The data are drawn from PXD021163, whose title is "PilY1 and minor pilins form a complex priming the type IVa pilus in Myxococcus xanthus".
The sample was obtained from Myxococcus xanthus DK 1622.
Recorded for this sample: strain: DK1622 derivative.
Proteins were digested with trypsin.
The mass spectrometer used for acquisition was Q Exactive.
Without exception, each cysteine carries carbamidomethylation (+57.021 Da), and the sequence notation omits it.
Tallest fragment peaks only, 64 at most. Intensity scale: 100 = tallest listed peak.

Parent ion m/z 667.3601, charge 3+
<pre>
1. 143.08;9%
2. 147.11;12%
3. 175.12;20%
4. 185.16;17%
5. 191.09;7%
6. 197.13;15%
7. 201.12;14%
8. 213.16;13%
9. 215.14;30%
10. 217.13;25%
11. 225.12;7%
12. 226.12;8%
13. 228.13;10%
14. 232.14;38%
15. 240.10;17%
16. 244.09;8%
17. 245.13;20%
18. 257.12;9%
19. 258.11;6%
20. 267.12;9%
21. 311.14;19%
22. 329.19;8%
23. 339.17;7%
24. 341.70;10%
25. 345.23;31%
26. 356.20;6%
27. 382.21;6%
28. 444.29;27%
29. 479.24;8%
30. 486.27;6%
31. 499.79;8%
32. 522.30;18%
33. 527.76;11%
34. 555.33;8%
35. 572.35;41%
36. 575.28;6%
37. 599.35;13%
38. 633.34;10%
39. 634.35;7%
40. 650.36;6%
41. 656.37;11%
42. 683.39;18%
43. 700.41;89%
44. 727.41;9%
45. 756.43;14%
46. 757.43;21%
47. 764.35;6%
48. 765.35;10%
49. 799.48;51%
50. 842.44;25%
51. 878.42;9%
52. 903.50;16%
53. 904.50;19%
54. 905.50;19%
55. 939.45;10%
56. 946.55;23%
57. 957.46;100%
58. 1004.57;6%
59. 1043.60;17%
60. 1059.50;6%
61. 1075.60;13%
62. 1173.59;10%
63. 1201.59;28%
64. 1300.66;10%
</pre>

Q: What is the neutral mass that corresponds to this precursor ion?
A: The m/z less the proton mass (1.00728), all multiplied by 3, is 1999.058 Da.

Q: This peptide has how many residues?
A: Number of residues: 18.

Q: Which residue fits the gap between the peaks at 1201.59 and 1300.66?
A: Measured gap 99.07 versus residue mass 99.07: a match to valine (V).

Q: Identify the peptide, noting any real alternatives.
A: VRETLGADDPFVQQVLGR (99%)

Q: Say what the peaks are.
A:
- 175.12: y1
- 185.16: int VL-CO
- 197.13: int TL-H2O
- 213.16: int VL
- 215.14: int TL
- 217.13: int PF-CO
- 228.13: int VQ
- 232.14: y2
- 244.09: int GAD
- 245.13: int PF
- 257.12: int QQ
- 345.23: y3
- 356.20: int VQQ
- 444.29: y4
- 479.24: b9++
- 486.27: b4
- 522.30: y9++
- 527.76: b10++
- 555.33: y5-NH3
- 572.35: y5
- 599.35: b5
- 656.37: b6
- 683.39: y6-NH3
- 700.41: y6
- 727.41: b7
- 799.48: y7
- 842.44: b8
- 939.45: b9-H2O
- 946.55: y8
- 957.46: b9
- 1043.60: y9
- 1173.59: a11
- 1201.59: b11
- 1300.66: b12

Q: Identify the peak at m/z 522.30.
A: The peak at m/z 522.30 is the ion y9++, which here means the last 9 residues (PFVQQVLGR), charge 2+.

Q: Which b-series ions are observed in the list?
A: b4, b5, b6, b7, b8, b9, b10, b11 and b12.

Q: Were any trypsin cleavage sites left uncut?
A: Yes, 1: after R2.